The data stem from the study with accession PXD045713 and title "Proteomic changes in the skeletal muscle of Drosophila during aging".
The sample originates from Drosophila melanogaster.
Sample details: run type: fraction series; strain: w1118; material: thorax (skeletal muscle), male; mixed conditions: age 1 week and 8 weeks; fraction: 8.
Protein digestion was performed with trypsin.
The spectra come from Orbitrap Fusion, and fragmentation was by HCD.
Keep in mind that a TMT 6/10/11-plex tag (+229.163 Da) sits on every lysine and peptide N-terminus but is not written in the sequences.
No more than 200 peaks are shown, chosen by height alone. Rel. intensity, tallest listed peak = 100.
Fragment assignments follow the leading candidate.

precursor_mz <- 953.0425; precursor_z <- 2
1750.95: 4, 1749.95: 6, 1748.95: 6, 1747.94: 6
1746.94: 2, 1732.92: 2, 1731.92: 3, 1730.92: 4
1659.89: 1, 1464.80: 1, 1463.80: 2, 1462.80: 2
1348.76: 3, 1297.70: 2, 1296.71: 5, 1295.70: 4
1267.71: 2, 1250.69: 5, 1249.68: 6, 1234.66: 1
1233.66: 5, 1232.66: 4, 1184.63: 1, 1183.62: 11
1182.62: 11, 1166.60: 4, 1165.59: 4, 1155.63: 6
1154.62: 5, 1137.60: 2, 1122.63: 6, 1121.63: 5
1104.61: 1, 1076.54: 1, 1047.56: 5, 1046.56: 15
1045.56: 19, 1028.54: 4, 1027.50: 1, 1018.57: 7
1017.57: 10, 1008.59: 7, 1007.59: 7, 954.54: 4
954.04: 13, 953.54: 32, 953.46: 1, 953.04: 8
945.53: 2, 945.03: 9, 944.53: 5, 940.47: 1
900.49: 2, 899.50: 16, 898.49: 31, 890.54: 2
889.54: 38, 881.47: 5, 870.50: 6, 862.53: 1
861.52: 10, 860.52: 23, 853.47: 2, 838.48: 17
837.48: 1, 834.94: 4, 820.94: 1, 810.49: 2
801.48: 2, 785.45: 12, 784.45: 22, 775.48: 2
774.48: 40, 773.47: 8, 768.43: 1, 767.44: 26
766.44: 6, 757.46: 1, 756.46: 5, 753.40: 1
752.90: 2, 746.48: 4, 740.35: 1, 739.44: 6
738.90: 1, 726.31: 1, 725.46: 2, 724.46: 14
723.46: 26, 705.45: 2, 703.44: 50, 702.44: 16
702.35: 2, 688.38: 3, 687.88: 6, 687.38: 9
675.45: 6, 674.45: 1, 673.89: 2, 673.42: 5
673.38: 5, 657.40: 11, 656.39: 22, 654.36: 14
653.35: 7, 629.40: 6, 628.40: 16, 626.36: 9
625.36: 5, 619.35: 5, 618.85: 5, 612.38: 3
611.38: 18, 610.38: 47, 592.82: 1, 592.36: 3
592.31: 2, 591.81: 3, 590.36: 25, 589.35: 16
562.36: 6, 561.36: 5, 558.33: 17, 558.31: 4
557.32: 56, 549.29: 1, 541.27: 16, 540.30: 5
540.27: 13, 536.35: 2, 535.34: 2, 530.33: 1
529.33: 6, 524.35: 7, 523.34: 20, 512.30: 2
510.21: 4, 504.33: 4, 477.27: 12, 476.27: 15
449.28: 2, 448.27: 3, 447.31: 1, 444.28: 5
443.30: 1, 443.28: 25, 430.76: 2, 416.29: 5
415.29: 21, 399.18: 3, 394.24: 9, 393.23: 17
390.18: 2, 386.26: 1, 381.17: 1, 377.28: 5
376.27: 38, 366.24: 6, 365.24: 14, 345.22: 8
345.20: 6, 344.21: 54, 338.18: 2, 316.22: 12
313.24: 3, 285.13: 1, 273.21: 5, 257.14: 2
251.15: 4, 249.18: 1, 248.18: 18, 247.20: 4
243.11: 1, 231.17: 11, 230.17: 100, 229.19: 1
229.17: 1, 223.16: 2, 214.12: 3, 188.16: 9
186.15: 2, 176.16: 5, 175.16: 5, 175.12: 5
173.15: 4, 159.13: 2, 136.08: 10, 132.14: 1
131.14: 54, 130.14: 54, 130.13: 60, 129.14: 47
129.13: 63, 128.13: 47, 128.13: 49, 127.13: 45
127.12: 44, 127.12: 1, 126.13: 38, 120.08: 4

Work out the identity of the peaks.
ion	m/z
y1	376.27
y2	523.34
y3	610.38
y4	723.46
y5	860.52
y6	1007.59
y7	1121.63
y8	1249.68
y9	1348.76
y10	1462.80
b1	344.21
b2	443.28
b3	557.32
b4	656.39
b5	784.45
b6	898.49
b7	1045.56
b8	1182.62
b8²⁺	591.81
b9	1295.70
y3-H2O	592.36
y4-H2O	705.45
y7-NH3	1104.61
y8-NH3	1232.66
b3-NH3	540.30
b5-H2O	766.44
b6-NH3	881.47
b7-NH3	1028.54
b8-NH3	1165.59
a1	316.22
a2	415.29
a3	529.33
a4	628.40
a5	756.46
a6	870.50
a7	1017.57
a8	1154.62
a9	1267.71
precursor-NH3²⁺	944.53
precursor²⁺	953.04
int(VN)	214.12
int(HL-CO)	223.16
int(QN)	243.11
int(HL)	251.15
int(FH-CO)	257.14
int(FH)	285.13
int(HLS)	338.18
int(QNF)	390.18
int(NFH)	399.18
imm(F)	120.08
tag ion	230.17
tag reporter	126.13
tag reporter	127.12
tag reporter	127.12
tag reporter	127.13
tag reporter	128.13
tag reporter	128.13
tag reporter	129.13
tag reporter	129.14
tag reporter	130.13
tag reporter	130.14
tag reporter	131.14
tag reporter M+1	132.14
tag ion M+1	231.17
b1 M+1	345.22
y1 M+1	377.28
a2 M+1	416.29
b2 M+1	444.28
y2 M+1	524.35
a3 M+1	530.33
b3 M+1	558.33
b8²⁺ M+1	592.31
b8²⁺ M+2	592.82
y3 M+1	611.38
y3 M+2	612.38
a4 M+1	629.40
b4 M+1	657.40
y4 M+1	724.46
y4 M+2	725.46
a5 M+1	757.46
b5 M+1	785.45
y5 M+1	861.52
y5 M+2	862.53
b6 M+1	899.50
b6 M+2	900.49
precursor-NH3²⁺ M+1	945.03
precursor-NH3²⁺ M+2	945.53
y6 M+1	1008.59
a7 M+1	1018.57
b7 M+1	1046.56
b7 M+2	1047.56
y7 M+1	1122.63
a8 M+1	1155.63
b8-NH3 M+1	1166.60
b8 M+1	1183.62
b8 M+2	1184.63
y8-NH3 M+1	1233.66
y8-NH3 M+2	1234.66
y8 M+1	1250.69
b9 M+1	1296.71
b9 M+2	1297.70
y10 M+1	1463.80
y10 M+2	1464.80

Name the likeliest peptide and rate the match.
1. NVNVQNFHLSFK [0.99]